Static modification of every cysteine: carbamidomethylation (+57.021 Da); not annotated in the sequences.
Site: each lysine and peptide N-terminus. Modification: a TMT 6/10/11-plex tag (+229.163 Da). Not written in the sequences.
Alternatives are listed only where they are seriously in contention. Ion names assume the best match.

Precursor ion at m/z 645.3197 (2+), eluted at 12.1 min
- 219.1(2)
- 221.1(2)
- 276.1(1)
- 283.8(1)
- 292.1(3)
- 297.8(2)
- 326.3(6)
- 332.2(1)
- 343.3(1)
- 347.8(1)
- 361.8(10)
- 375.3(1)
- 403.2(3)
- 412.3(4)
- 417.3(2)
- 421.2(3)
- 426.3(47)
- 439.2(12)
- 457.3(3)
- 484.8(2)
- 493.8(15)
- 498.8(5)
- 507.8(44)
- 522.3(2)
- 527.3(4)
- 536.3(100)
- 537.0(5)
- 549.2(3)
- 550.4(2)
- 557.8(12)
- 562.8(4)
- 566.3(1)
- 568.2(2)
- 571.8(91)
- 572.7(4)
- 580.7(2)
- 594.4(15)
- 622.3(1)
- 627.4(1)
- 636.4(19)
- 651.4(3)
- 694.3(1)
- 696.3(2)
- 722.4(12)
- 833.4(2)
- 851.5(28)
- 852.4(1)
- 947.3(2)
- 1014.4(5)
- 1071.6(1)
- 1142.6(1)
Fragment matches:
mz,ion
219.1,y2
276.1,y3
947.3,y10
343.3,b1
457.3,b3
594.4,b4
651.4,b5
326.3,b5++
722.4,b6
361.8,b6++
851.5,b7
426.3,b7++
1014.4,b8
507.8,b8++
1071.6,b9
536.3,b9++
1142.6,b10
571.8,b10++
421.2,y4-H2O
439.2,b3-H2O or y4
636.4,parent-H2O++
852.4,b7 isotope
Proposed peptide: IGGHGAEYGAE, very strong, 99%
PTMs: only the fixed ones
Calculated monoisotopic mass: 1288.6251 Da
Error: -0.2 ppm
Matched intensity: 81%
Bond coverage: 9 of 10
Cleavage: one end was not made by the enzyme

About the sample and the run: The study covers Homo sapiens and Mus musculus. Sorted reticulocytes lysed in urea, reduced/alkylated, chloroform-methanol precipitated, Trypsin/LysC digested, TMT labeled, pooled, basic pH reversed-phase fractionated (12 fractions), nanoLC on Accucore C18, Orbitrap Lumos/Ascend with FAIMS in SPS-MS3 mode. Experimental condition: material: sorted blood reticulocytes; method: TMT multiplexed, SPS-MS3 with FAIMS; fraction: BPRP fraction 08. Proteins were proteolysed with trypsin. Dissociation method: CID. Fragment tolerance: 0.5 m/z.